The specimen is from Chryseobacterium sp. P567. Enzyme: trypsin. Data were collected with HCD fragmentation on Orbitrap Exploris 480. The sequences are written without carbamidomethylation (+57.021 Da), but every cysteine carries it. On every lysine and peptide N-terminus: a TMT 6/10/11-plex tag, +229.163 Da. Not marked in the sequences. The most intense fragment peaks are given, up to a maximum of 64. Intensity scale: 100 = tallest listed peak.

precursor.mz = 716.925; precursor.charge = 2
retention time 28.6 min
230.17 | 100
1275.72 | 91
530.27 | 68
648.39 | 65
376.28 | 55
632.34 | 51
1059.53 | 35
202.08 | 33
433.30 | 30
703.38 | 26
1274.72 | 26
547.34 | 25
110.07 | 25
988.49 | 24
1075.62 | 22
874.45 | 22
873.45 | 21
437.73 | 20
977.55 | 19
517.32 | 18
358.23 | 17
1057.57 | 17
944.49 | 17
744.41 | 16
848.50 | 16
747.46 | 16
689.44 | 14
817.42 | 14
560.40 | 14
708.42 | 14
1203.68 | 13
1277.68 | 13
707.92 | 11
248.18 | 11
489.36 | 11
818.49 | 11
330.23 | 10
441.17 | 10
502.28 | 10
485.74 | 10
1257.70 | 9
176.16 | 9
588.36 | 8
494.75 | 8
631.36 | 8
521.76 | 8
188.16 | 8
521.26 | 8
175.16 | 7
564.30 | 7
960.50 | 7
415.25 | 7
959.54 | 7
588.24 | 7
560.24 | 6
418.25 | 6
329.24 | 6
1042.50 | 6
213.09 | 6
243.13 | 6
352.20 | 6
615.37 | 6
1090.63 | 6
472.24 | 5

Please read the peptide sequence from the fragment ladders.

The precursor ion (m/z 716.925, charge 2+) has a neutral mass of 1431.835 Da.

Here is the y series, read from the C-terminus and starting from water plus a proton (19.018):
y1 376.28: +357.26 = K(+229.16)
y2 489.36: +113.08 = L/I
y3 560.40: +71.04 = A
y4 689.44: +129.04 = E
y5 818.49: +129.05 = E
y ion 1075.62: +257.13 = a gap that could be A + W, or R + T
Intact peptide (MH+) less the final y ion: 357.22 = Q with the terminal +229.16

b series, N-terminal residue first, counted from a proton (1.007):
b1 358.23: +357.22 = Q with the terminal +229.16
b2 415.25: +57.02 = G
b3 502.28: +87.03 = S
b4 615.37: +113.09 = L/I
b5 744.41: +129.04 = E
b6 873.45: +129.04 = E
b7 944.49: +71.04 = A
b8 1057.57: +113.08 = L/I
Gap between the last b ion and the whole peptide (MH+, less water): 357.26 = K(+229.16)

Answer: the peptide is QGSLEEALK, with calculated mass 1431.834 Da. The ladders do not distinguish L from I.

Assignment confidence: near certain, 99%
Peak identities:
m/z 230.17: whole tag
m/z 330.23: a(1)+
m/z 358.23: b(1)+
m/z 376.28: y(1)+
m/z 415.25: b(2)+
m/z 489.36: y(2)+
m/z 502.28: b(3)+
m/z 560.40: y(3)+
m/z 615.37: b(4)+
m/z 689.44: y(4)+
m/z 707.92: parent-H2O++
m/z 708.42: parent-NH3++
m/z 744.41: b(5)+
m/z 818.49: y(5)+
m/z 873.45: b(6)+
m/z 944.49: b(7)+
m/z 1057.57: b(8)+
m/z 1075.62: y(8)+